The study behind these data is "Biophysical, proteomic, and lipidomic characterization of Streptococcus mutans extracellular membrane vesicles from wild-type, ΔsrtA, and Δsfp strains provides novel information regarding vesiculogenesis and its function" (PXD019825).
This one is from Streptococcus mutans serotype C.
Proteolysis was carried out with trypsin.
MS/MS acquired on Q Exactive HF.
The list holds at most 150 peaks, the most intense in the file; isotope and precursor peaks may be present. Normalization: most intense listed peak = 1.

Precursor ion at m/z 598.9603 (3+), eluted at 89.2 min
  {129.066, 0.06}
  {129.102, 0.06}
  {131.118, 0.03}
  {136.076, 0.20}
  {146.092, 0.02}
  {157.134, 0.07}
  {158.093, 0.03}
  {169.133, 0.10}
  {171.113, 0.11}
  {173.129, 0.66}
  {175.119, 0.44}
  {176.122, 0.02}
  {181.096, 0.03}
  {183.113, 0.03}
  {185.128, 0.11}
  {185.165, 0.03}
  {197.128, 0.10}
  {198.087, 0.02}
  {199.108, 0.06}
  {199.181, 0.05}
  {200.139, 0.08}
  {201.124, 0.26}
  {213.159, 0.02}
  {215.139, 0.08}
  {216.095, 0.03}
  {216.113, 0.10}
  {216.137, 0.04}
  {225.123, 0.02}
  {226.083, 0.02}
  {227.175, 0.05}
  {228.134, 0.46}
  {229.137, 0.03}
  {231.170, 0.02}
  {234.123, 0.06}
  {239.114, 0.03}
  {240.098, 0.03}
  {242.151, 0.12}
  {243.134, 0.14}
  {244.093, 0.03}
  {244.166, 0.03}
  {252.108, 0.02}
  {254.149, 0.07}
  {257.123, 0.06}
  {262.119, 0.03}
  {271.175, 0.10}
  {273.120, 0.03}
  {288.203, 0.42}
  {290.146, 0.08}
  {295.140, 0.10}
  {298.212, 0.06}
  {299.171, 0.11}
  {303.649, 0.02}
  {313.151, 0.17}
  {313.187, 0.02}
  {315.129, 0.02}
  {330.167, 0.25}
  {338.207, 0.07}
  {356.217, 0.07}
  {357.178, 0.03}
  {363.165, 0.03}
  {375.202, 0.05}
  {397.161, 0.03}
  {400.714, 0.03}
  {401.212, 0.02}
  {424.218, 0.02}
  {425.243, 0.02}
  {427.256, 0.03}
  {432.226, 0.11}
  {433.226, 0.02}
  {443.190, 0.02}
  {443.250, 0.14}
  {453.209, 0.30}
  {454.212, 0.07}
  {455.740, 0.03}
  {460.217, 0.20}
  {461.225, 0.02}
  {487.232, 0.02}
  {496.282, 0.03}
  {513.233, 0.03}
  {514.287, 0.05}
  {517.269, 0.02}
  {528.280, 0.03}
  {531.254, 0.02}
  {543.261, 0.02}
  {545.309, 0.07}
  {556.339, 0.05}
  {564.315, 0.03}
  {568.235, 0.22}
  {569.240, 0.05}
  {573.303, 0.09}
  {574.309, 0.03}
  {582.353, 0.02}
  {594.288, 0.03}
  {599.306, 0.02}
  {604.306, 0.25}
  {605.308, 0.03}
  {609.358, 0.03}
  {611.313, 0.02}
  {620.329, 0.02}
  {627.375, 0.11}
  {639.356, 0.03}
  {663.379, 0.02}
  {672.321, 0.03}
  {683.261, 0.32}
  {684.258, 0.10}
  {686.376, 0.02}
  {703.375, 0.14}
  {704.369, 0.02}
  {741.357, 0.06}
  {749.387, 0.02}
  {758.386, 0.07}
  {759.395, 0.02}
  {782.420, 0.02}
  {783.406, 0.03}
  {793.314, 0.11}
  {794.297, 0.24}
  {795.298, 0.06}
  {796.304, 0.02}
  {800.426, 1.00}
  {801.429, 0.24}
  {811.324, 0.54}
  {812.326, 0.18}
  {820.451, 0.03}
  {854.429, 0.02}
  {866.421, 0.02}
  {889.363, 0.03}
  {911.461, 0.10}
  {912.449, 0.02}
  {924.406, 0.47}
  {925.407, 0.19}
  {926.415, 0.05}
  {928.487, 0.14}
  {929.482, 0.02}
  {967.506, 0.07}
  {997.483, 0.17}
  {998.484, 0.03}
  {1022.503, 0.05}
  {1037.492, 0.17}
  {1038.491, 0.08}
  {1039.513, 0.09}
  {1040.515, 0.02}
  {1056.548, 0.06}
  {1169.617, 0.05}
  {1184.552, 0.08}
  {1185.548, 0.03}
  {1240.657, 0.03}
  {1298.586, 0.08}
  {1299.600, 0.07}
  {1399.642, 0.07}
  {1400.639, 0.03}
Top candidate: GGLAPTNFLIQDDYDR
Reliability: firm, 99%
Elemental formula: C79H119N21O27; Theoretical neutral mass: 1793.8584 Da; Matched intensity: 45%; Protein match: Branched-chain-amino-acid aminotransferase (IGS65_002285, A0AAX1K3V3); Observed mass: 1793.859 Da; Residues the ladder does not order: G1-L3
Assigned peaks:
ion	m/z
y6	811.324
y7	924.406
b3	228.134
y1	175.119
y5	683.261
y3	453.209
y6-NH3	794.297
y4	568.235
immonium Y	136.076
internal PTNF	460.217
y7 iso1	925.407
y6 iso1	812.326
internal PTN	313.151
y8	1037.492
internal GLA	242.151
b4	299.171
y6-H2O	793.314
a4	271.175
internal PTN-H2O	295.140
internal PTNFL	573.303
y10	1298.586
a3	200.139
y2	290.146
y8 iso1	1038.491
y9	1184.552
y3 iso1	454.212
y11	1399.642
y10 iso1	1299.600
b8	758.386
y6-NH3 iso1	795.298
b8-NH3	741.357
internal NFL	375.202
y7 iso2	926.415
y4 iso1	569.240
y1-NH3	158.093
internal IQD	357.178
y9 iso1	1185.548
y11 iso1	1400.639
y6-H2O 2+	397.161
b7-NH3	594.288
internal TNF	363.165
y2-NH3	273.120
internal PTNFL iso1	574.309
b3 iso1	229.137
b8 iso1	759.395
y1 iso1	176.122
y6-NH3 iso2	796.304
b7	611.313
Looks chimeric with: SLEIIALQQPVSNDLR (3+), giving b2 201.124, y2 288.203, b3 330.167, b4 443.250, y4 517.269, y5 604.306, b6 627.375, y6 703.375, y7 800.426, y8 928.487, y9 1056.548, y11 1240.657